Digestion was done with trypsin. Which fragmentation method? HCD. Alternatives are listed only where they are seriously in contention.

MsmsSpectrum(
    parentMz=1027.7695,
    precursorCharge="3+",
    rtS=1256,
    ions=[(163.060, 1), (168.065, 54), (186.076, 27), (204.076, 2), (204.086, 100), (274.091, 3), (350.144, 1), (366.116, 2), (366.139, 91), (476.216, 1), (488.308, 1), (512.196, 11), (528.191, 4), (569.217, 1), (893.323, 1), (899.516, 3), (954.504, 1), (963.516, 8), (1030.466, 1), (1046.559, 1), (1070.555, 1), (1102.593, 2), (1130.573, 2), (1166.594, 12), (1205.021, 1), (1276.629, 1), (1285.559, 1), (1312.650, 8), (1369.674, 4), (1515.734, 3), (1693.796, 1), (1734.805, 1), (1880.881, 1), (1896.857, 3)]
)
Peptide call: unassigned
Neutral mass: 3080.287 Da